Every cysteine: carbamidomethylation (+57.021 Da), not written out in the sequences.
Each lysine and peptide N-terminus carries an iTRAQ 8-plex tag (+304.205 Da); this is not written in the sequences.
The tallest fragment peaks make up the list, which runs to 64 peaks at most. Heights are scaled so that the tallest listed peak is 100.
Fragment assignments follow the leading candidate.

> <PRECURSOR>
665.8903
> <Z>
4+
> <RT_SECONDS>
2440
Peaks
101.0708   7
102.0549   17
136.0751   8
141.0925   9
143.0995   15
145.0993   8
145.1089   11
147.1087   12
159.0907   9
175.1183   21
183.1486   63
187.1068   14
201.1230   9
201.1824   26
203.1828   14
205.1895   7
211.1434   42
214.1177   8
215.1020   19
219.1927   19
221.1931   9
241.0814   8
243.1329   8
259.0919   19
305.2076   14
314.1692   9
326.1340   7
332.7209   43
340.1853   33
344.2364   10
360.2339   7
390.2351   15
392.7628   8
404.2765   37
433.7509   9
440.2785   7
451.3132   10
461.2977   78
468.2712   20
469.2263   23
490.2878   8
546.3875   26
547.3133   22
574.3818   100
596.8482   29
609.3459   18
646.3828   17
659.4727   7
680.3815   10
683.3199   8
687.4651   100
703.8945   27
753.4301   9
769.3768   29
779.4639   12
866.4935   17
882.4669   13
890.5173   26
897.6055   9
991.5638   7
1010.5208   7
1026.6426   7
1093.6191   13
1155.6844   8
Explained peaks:
102.0549 immonium E
175.1183 y1
183.1486 internal-LP-CO
187.1068 internal-VD-CO
201.1230 internal-LS
211.1434 internal-LP
214.1177 internal-VN
215.1020 internal-VD
241.0814 internal-EE-H2O
243.1329 internal-LE
259.0919 internal-EE
314.1692 internal-VDV
332.7209 y3^2
340.1853 internal-PLE
390.2351 y4^2
404.2765 b1
433.7509 y5^2
461.2977 b2
469.2263 internal-PLEE
490.2878 y6^2
546.3875 a3
547.3133 y7^2
574.3818 b3
596.8482 y8^2
646.3828 y9^2
659.4727 a4
683.3199 internal-PLEEVD
687.4651 b4
703.8945 y10^2
753.4301 y11^2
779.4639 y4
866.4935 y5
882.4669 y13^2
897.6055 b6
1026.6426 b7
1093.6191 y7
1155.6844 b8
ID: VGILPLEEVDVVNLSN(+0.98)GKR, 99%
Mods: deamidation on N16; Calculated mass: 2659.5370 Da; Bonds covered: 16 of 18; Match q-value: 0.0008; Taxon: Microcystis aeruginosa

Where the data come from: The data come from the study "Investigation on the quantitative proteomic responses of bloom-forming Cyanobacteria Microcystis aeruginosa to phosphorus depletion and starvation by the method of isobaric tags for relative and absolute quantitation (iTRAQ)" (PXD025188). In terms of species, the sample is from Microcystis aeruginosa. Conditions of this sample: strain: FACHB-905; material: cells; medium: BG-11 with varied phosphorus; time: 7 days; mixed conditions: phosphorus 5.4 mg/L (2 replicates), 0.054 mg/L (3 replicates), 0 mg/L (3 replicates); fraction: SCX fraction 10. Proteins were digested with trypsin. Mass spectrometer: Q Exactive HF. Fragmentation method: HCD.